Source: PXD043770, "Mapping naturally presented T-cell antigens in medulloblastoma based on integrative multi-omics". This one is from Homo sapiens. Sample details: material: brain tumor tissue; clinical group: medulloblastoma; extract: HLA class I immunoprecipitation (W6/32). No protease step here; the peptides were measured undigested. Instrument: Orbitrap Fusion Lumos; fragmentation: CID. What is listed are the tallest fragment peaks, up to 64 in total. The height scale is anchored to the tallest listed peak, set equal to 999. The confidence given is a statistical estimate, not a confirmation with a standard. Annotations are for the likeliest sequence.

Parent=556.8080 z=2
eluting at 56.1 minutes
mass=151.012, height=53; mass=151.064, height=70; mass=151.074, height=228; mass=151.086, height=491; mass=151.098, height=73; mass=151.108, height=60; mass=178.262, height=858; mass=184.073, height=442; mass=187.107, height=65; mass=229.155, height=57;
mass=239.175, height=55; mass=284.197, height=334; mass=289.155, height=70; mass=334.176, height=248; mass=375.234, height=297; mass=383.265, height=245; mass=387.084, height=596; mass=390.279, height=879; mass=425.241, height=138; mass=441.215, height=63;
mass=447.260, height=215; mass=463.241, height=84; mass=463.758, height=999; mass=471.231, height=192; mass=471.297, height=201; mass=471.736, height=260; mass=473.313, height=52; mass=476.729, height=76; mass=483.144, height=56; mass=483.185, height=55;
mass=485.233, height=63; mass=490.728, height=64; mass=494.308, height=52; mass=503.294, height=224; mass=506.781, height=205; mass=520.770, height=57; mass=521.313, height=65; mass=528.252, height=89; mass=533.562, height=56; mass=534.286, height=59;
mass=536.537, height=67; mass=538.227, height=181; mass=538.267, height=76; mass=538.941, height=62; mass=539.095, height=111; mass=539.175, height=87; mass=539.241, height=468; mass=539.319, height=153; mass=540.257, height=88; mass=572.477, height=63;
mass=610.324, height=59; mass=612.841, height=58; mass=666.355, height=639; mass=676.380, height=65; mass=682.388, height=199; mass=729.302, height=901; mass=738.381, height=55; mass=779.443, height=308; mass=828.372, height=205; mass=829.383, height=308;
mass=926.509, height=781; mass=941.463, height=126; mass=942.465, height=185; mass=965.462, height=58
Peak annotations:
y3 +SLR 375.234
y4 +Q 503.294
y5 +Y 666.355
y6 +L 779.443
y7 +F 926.509
y7++ 463.758
b2 +SV 187.107
b3 +F 334.176
b4 +L 447.260
b5 +Y 610.324
b6 +Q 738.381
Best match: SVFLYQSLR
Confidence: 99%
Other possibilities: -
Mods: none | Monoisotopic mass: 1111.6026 Da | Precursor error: -1.0 ppm | Matched intensity: 28% | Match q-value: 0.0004 | Protein match: Transmembrane protein 201 (TMEM201, Q5SNT2) | Location: 658-666 | Organism: Homo sapiens | Measured neutral mass: 1111.601 Da | Order taken from the database: S1-V2, S7-R9